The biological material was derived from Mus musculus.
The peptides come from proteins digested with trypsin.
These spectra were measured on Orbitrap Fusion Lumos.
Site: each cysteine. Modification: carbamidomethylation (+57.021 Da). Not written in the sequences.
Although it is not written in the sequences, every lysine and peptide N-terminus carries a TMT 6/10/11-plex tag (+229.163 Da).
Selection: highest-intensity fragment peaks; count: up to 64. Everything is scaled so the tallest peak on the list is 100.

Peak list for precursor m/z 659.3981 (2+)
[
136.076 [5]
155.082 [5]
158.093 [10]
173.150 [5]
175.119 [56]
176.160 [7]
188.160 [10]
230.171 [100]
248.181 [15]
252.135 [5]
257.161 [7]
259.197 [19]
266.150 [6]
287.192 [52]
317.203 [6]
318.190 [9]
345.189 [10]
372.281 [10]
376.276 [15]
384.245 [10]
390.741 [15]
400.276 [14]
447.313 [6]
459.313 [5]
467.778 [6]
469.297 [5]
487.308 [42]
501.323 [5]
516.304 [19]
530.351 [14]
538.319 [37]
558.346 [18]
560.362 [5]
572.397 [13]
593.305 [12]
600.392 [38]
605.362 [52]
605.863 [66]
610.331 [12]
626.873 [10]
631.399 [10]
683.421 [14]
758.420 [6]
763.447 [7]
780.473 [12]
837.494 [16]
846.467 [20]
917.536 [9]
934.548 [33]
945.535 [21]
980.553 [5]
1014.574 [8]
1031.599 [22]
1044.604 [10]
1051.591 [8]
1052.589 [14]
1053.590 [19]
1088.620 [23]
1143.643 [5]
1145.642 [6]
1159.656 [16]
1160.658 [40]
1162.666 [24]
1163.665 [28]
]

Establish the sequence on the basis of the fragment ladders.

The precursor sits at m/z 659.3981 with charge 2+, so the neutral mass is 1316.782 Da.

y ions in order from the C-terminus, measured from water plus a proton (19.018):
y1 175.119: +156.101 = R
y 683.421: +508.302 = a gap that this step does not resolve
y 780.473: +97.052 = P
y 837.494: +57.021 = G
y 934.548: +97.054 = P
y 1031.599: +97.051 = P
Between the last y ion and the whole peptide (MH+): 286.19 = G with the terminal +229.16

b ladder, read from the N-terminal end, beginning with a proton (1.007):
b1 287.192: +286.185 = G with the terminal +229.16
b2 384.245: +97.053 = P
b4 538.319: +154.074 = maybe G + P; order not shown
b 846.467: +308.148 = a gap that this step does not resolve
b 945.535: +99.068 = V
b 1044.604: +99.069 = V
MH+ less water exceeds the last b ion by 255.17, corresponding to maybe R + V; order not shown

b 846.467 plus y 683.421 differs from the neutral mass plus two protons by 211.09 = maybe N + P; order not shown
b 1044.604 plus y 175.119 differs from the neutral mass plus two protons by 99.07 = V

From these steps alone: GPPGP[gap 211.09]VVVR.

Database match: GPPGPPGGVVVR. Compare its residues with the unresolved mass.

The gap of 211.09 is PGG, calculated 211.096.
Whole peptide: calculated 1316.777 Da, measured 1316.782.

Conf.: very strong
Annotation: 158.09 y1-NH3, 175.12 y1, 230.17 cleaved tag, 252.14 internal PPG, 257.16 y2-NH3, 259.20 a1, 287.19 b1, 384.25 b2, 390.74 y8 2+, 467.78 y10 2+, 516.30 y11 2+, 538.32 b4, 683.42 y7, 763.45 y8-NH3, 780.47 y8, 837.49 y9, 846.47 b8, 917.54 a9, 934.55 y10, 945.54 b9, 1014.57 y11-NH3, 1031.60 y11, 1044.60 b10